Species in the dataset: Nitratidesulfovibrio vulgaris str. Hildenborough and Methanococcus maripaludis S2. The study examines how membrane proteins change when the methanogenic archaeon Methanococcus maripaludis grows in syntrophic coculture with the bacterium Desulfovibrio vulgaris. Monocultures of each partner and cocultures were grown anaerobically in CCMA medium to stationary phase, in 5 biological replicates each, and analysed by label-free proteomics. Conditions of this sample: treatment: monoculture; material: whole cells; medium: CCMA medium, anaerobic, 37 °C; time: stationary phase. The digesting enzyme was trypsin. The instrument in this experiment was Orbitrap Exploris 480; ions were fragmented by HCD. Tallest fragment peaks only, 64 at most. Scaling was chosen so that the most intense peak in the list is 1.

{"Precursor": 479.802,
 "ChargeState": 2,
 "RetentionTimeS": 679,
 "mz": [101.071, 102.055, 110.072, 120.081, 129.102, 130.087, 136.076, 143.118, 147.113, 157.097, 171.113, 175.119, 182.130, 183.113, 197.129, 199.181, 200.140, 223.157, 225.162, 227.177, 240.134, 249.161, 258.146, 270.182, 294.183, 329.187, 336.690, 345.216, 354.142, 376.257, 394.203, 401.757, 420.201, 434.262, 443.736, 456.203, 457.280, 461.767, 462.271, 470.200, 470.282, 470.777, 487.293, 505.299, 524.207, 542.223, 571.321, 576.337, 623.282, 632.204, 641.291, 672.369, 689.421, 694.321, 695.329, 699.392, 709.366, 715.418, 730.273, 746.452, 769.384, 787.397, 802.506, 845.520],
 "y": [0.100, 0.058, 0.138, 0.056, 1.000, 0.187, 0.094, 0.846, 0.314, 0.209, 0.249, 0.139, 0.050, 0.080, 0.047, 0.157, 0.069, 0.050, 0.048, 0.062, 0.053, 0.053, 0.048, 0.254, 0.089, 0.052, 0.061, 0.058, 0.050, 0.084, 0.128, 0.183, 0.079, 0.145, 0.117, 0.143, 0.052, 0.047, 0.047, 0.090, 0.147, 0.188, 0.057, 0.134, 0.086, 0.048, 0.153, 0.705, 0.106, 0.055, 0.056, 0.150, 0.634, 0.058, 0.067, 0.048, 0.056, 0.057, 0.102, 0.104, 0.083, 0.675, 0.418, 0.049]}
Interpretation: GVLLAEKTK
Chance of being right: 0.99
Mods: none
Chemical formula: C43H79N11O13
Matched intensity: 46%
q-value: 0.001
Taxon: Methanococcus maripaludis
Neutral mass: 957.589 Da
Termini: one end was not made by the enzyme
Order not fixed by the main ion series: G1-V2, K7-T8
Annotated peaks: 102.055 is Imm-E; 129.102 is a2; 130.087 is y1-NH3; 147.113 is y1; 157.097 is b2; 199.181 is internal-LL-CO; 227.177 is internal-LL; 240.134 is internal-EK-H2O; 258.146 is internal-EK; 270.182 is b3; 345.216 is y6(2+); 376.257 is y3; 401.757 is y7(2+); 487.293 is y4-H2O; 505.299 is y4; 576.337 is y5; 689.421 is y6; 802.506 is y7